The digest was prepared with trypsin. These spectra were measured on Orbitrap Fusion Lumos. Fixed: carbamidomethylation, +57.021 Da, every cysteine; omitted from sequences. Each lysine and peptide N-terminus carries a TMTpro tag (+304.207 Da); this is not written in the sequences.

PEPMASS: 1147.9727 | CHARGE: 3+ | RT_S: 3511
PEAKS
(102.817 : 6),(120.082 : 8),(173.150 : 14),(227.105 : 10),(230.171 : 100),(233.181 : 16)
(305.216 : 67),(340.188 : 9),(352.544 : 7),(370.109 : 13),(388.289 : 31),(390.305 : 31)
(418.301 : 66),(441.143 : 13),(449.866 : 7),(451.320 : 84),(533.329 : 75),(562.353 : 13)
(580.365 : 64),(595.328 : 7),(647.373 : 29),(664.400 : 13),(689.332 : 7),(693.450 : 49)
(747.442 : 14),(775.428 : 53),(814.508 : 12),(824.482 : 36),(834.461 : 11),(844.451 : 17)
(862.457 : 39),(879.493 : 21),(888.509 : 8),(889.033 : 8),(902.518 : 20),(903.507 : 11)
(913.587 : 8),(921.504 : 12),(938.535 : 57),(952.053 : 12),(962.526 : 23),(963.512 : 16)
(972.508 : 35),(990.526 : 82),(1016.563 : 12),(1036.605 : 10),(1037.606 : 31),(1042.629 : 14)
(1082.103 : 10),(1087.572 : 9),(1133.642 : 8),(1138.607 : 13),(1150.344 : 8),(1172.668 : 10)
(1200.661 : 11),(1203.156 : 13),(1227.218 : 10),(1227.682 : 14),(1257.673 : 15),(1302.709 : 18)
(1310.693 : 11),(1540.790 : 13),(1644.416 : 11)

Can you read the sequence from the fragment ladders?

The neutral mass of the precursor (m/z 1147.9727, 3+) is 3440.896 Da.

With water plus a proton (19.018) as the starting point, the y ladder from the C-terminus reads:
y1 451.320: +432.302 = K(+304.21)
y2 580.365: +129.045 = E
y3 693.450: +113.085 = L/I
y4 824.482: +131.032 = M
y5 938.535: +114.053 = N
y6 1037.606: +99.071 = V
Delta (MH+ - last y): 2404.30 = a gap, not read here

We read the b series from the N-terminus, starting from a proton (1.007):
b1 418.301: +417.294 = L/I with the terminal +304.21
b2 533.329: +115.028 = D
b3 647.373: +114.044 = N
b4 775.428: +128.055 = Q
b5 862.457: +87.029 = S
b6 990.526: +128.069 = Q
b7 1087.572: +97.046 = P
b8 1200.661: +113.089 = L/I
b9 1257.673: +57.012 = G

The complement of y 1037.606 lies 1147.63 from b 1257.673: a gap, not read here

Partial sequence: LDNQSQPLG(1147.63 Da)VNMLEK. I and L are not distinguished.

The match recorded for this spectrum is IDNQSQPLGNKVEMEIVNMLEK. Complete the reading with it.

1147.63 = NK[+304.2071]VEMEI (calculated 1147.623)
The whole peptide comes to 3440.883 Da, against 3440.896 measured.

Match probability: 99%
Peak assignments:
mz,ion
451.320,y1
990.526,b6
533.329,b2
305.216,intact tag
418.301,b1
580.365,y2
938.535,y5
775.428,b4
693.450,y3
862.457,b5
824.482,y4
972.508,b6-H2O
1037.606,y6
390.305,a1
647.373,b3
962.526,a6
902.518,b11(2+)
844.451,b5-H2O
1257.673,b9
1203.156,b16(2+)
562.353,y2-H2O
1016.563,b13(2+)
921.504,y5-NH3
952.053,b12(2+)
1200.661,b8
1172.668,a8
1082.103,b14(2+)
1087.572,b7
913.587,PLGNKV internal